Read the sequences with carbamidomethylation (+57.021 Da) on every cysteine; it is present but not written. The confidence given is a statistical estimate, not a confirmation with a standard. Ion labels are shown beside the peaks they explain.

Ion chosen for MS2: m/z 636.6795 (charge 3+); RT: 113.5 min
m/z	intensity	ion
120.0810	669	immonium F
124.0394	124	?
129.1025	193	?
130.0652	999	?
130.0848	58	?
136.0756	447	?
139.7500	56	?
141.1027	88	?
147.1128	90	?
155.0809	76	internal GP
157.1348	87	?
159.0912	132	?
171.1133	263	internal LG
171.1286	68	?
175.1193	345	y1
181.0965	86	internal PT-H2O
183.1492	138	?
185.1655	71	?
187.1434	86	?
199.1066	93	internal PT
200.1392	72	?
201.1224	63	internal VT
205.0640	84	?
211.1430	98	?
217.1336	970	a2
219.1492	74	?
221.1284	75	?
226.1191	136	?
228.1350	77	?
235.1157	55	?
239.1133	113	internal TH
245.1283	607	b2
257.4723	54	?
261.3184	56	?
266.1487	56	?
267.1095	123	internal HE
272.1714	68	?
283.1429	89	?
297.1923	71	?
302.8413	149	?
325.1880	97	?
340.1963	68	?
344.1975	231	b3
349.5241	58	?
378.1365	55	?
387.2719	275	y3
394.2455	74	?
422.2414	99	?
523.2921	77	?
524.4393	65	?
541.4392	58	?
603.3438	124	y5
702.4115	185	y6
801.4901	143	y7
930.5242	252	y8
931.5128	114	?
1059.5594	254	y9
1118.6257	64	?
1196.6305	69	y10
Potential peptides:
1. PFVLGPTHEEVVTDIVR (confidence 0.99)
Modifications: none | Formula: C87H138N22O26 | Precursor error: +0.7 ppm | Matched intensity: 51% | Bonds covered: 10 of 16 | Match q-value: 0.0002 | From protein: Proline--tRNA ligase (proS, B4F249) | Protein positions: 103-119 | Observed mass: 1907.017 Da | Order taken from the database: P1-F2, L4-T7, T13-D14, I15-V16

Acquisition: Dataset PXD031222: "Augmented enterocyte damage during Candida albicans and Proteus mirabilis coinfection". Species in the dataset: Candida albicans and Proteus mirabilis HI4320. The sample: strain: HI4320; medium: KBM cell culture medium; treatment: none (unconditioned medium); time: 5 h. The peptides come from proteins digested with trypsin. Instrument used: Q Exactive HF.